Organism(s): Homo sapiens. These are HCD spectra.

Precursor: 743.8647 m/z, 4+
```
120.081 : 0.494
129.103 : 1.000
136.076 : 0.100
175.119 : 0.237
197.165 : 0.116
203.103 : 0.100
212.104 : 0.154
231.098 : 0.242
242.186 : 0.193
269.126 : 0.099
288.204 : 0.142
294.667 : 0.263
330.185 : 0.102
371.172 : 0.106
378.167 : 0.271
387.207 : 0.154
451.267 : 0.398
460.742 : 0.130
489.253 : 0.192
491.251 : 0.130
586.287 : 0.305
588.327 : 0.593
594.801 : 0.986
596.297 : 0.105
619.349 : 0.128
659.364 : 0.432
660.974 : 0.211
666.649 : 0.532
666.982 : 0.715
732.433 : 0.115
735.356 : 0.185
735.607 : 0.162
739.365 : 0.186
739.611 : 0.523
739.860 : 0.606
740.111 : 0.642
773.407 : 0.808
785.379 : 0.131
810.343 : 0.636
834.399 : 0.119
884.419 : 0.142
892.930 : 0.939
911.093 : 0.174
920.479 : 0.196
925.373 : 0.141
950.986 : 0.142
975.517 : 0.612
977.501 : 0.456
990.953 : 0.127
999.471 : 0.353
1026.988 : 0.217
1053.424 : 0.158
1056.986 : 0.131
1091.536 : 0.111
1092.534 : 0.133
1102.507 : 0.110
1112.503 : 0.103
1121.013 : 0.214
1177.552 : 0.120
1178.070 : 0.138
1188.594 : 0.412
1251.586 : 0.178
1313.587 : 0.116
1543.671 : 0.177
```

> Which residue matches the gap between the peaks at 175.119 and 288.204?
A gap of 113.085 fits leucine or isoleucine (L/I), residue mass 113.084.

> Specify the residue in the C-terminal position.
Arginine, i.e. R.

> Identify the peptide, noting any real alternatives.
KLTEFLQDPDRYYDPNGFNAHYLR - 99%

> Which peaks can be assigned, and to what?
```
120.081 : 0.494 imm. F
129.103 : 1.000 unassigned
136.076 : 0.100 imm. Y
175.119 : 0.237 y1
197.165 : 0.116 unassigned
203.103 : 0.100 internal TE-CO
212.104 : 0.154 internal PN
231.098 : 0.242 internal TE
242.186 : 0.193 b2
269.126 : 0.099 internal PNG
288.204 : 0.142 y2
294.667 : 0.263 y4++
330.185 : 0.102 y5++
371.172 : 0.106 unassigned
378.167 : 0.271 internal TEF
387.207 : 0.154 y6++
451.267 : 0.398 y3
460.742 : 0.130 y7++
489.253 : 0.192 y8++
491.251 : 0.130 internal LTEF
586.287 : 0.305 y10-NH3++
588.327 : 0.593 y4
594.801 : 0.986 y10++
596.297 : 0.105 unassigned
619.349 : 0.128 b5
659.364 : 0.432 y5
660.974 : 0.211 unassigned
666.649 : 0.532 y16+++
666.982 : 0.715 y16+++ iso1
732.433 : 0.115 b6
735.356 : 0.185 unassigned
735.607 : 0.162 unassigned
739.365 : 0.186 precursor-H2O++++
739.611 : 0.523 precursor-NH3++++
739.860 : 0.606 precursor-NH3++++ iso1
740.111 : 0.642 precursor-NH3++++ iso2
773.407 : 0.808 y6
785.379 : 0.131 y19+++
810.343 : 0.636 internal PDRYYD
834.399 : 0.119 y20+++
884.419 : 0.142 b14-NH3++
892.930 : 0.939 b14++
911.093 : 0.174 y22+++
920.479 : 0.196 y7
925.373 : 0.141 unassigned
950.986 : 0.142 unassigned
975.517 : 0.612 b8
977.501 : 0.456 y8
990.953 : 0.127 y16-NH3++
999.471 : 0.353 y16++
1026.988 : 0.217 b17++
1053.424 : 0.158 unassigned
1056.986 : 0.131 y17++
1091.536 : 0.111 y9
1092.534 : 0.133 y9 iso1
1102.507 : 0.110 unassigned
1112.503 : 0.103 y18-NH3++
1121.013 : 0.214 y18++
1177.552 : 0.120 y19++
1178.070 : 0.138 unassigned
1188.594 : 0.412 y10
1251.586 : 0.178 unassigned
1313.587 : 0.116 unassigned
1543.671 : 0.177 unassigned
```